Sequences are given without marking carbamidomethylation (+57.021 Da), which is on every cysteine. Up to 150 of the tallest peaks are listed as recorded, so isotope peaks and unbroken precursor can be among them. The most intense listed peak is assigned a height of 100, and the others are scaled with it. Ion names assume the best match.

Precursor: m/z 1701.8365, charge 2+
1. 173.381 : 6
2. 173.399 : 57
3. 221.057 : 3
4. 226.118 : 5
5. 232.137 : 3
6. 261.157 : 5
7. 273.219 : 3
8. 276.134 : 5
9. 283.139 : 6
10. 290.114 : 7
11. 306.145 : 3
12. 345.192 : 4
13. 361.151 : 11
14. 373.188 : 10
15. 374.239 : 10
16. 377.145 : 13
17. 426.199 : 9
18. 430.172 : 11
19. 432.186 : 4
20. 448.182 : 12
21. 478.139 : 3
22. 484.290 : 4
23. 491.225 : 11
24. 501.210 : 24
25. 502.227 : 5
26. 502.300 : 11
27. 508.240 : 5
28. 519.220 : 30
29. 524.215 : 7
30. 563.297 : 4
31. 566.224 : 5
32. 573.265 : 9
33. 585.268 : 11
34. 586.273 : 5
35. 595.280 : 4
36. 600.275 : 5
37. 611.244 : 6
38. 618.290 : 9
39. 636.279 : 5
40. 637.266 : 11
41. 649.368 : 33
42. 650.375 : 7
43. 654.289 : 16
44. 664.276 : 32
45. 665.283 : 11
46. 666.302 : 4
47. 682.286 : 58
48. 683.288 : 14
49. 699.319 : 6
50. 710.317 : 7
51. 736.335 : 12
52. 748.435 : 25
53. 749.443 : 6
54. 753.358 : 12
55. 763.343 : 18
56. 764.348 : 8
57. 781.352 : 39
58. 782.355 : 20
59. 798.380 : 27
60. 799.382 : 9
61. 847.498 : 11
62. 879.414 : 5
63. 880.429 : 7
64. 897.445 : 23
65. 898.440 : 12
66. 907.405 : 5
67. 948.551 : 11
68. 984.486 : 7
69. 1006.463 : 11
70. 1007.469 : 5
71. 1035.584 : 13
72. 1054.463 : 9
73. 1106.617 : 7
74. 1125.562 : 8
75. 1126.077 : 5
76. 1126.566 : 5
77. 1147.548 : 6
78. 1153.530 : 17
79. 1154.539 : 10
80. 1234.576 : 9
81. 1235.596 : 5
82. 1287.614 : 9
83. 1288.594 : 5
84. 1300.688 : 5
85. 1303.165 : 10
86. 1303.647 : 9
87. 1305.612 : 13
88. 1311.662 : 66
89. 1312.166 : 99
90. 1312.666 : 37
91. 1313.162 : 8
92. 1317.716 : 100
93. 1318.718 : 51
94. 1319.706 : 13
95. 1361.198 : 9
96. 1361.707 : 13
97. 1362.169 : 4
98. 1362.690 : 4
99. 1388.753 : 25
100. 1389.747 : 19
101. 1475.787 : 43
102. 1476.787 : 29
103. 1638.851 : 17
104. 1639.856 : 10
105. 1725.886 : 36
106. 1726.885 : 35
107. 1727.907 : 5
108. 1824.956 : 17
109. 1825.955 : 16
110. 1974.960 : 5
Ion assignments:
* 226.118 = int PGA
* 261.157 = y_2
* 276.134 = int FQ
* 283.139 = int APN
* 290.114 = int AW[Dioxidation]
* 306.145 = int AAY
* 361.151 = int AW[Dioxidation]A
* 373.188 = int PGAF
* 374.239 = y_3
* 377.145 = b_3
* 426.199 = int PDNV
* 430.172 = b_4-18
* 432.186 = int AW[Dioxidation]AA
* 448.182 = b_4
* 484.290 = y_4-18
* 491.225 = a_5
* 501.210 = b_5-18
* 502.300 = y_4
* 519.220 = b_5
* 524.215 = int W[Dioxidation]AAY
* 585.268 = int PGAFPD
* 586.273 = int PGAFPD+i
* 649.368 = y_5
* 650.375 = y_5+i
* 654.289 = a_6
* 664.276 = b_6-18
* 665.283 = b_6-18+i
* 682.286 = b_6
* 683.288 = b_6+i
* 748.435 = y_6
* 749.443 = y_6+i
* 753.358 = a_7
* 763.343 = b_7-18
* 764.348 = b_7-18+i
* 781.352 = b_7
* 782.355 = b_7+i
* 847.498 = y_7
* 948.551 = y_8
* 1006.463 = b_10
* 1007.469 = b_10+i
* 1035.584 = y_9
* 1106.617 = y_10
* 1153.530 = b_11
* 1154.539 = b_11+i
* 1300.688 = y_12-17
* 1311.662 = y_25^2
* 1312.166 = y_25^2+i
* 1312.666 = y_25^2+2i
* 1313.162 = y_25^2+3i
* 1317.716 = y_12
* 1318.718 = y_12+i
* 1361.198 = y_26^2
* 1361.707 = y_26^2+i
* 1388.753 = y_13
* 1389.747 = y_13+i
* 1475.787 = y_14
* 1476.787 = y_14+i
* 1638.851 = y_15
* 1639.856 = y_15+i
* 1725.886 = y_16
* 1726.885 = y_16+i
* 1824.956 = y_17
* 1825.955 = y_17+i
Best hit: SAW[Dioxidation]AAYVPGAFPDNVVSYSAPNASTVVFQLNK
Match confidence: 0.85
Also possible: none in contention
Modifications: dioxidation on W3
Mass error: +0.5 ppm
Intensity explained: 76%
Cleavages seen: 22 of 31
Stretches of unproven order: S1-W3, P8-A10, P12-V15, P21-N22, N31-K32

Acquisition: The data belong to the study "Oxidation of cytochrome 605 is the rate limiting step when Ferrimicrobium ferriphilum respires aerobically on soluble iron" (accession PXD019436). Origin (species): Ferrimicrobium acidiphilum DSM 19497. Peptides were generated by digestion with trypsin. MS/MS on Orbitrap Fusion, fragmentation by HCD.